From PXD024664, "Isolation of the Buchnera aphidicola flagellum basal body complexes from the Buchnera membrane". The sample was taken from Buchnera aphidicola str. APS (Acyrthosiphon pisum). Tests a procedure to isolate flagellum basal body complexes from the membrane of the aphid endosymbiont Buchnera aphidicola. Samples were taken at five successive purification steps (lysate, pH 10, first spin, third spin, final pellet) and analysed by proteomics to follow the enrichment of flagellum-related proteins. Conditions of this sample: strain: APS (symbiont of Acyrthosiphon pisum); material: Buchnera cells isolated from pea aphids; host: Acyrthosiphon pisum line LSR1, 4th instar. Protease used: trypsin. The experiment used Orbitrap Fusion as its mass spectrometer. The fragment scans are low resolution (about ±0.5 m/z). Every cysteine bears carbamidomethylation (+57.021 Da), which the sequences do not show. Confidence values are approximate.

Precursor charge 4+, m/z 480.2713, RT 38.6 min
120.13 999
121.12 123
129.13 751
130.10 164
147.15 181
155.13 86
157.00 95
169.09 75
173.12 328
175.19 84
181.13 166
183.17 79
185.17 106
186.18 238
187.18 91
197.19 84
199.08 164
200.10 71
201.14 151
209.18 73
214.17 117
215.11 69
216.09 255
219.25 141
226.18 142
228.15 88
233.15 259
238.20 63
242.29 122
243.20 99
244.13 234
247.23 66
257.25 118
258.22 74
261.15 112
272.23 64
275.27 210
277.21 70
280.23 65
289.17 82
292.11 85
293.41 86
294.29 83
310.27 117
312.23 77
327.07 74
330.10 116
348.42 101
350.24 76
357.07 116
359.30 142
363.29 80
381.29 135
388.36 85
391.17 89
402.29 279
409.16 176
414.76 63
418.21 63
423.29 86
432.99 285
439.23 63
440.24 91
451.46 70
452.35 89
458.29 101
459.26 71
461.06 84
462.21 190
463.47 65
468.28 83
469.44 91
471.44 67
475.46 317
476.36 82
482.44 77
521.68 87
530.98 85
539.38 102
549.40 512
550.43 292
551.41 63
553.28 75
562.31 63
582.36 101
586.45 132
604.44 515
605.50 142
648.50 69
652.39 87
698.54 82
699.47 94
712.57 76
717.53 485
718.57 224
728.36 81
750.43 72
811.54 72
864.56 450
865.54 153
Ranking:
1. NEIKENLNVFLESIKK	near certain, 99%
Modifications: none; Theoretical neutral mass: 1917.0571 Da; Error: -0.5 ppm; Cleavages seen: 11 of 15; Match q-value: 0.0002; Source protein: Large ribosomal subunit protein uL1 (rplA, P57149); Order taken from the database: N1-E2, I3-N6
Interpreted peaks:
y1: 147.15
y2: 275.27
y3: 388.36
y4: 475.46
y4^2+: 238.20
y5: 604.44
y6: 717.53
y7: 864.56
y8^2+: 482.44
y9^2+: 539.38
b2: 244.13
b6: 728.36
y1-H2O: 129.13
y2-H2O: 257.25
y6-H2O: 699.47
b2-H2O: 226.18
b4-NH3: 468.28
Imm-F: 120.13
y4 13C: 476.36
y5 13C: 605.50
y6 13C: 718.57
y7 13C: 865.54